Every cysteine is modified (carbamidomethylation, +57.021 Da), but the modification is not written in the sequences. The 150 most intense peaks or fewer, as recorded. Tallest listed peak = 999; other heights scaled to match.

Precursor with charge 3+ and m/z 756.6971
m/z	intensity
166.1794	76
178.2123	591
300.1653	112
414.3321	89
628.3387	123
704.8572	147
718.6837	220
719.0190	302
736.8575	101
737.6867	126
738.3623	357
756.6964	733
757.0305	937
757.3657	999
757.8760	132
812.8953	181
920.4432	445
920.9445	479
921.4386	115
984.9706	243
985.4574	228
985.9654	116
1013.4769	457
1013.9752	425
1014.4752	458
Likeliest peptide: K[+114.0429]GESQTDIEITREEDFTR (confidence 0.90)
Calculated monoisotopic mass: 2267.0666 Da | Bond coverage: 6 of 17 | Precursor neutral mass: 2267.069 Da
Ions assigned:
b2: 300.17
y11++: 704.86
b12++: 736.86
parent+++: 756.70
parent+++ isotope: 757.03
parent+++ 2nd isotope: 757.37
y13++: 812.90
y15++: 920.44
y15++ isotope: 920.94
y15++ 2nd isotope: 921.44
y16++: 984.97
y17++: 1013.48
y17++ isotope: 1013.98
y17++ 2nd isotope: 1014.48

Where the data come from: Organism of origin: Homo sapiens. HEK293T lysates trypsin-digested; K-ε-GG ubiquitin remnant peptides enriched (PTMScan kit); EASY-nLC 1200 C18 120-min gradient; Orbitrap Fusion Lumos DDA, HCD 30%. Sample details: strain: HEK293T; material: cells; genotype: mysterin RING finger and RZ finger mutant (H4014N/H4509A) overexpression; extract: K-ε-GG ubiquitin remnant peptide enrichment. Proteolysis was carried out with trypsin. Acquisition details: instrument Orbitrap Fusion Lumos, fragmentation HCD.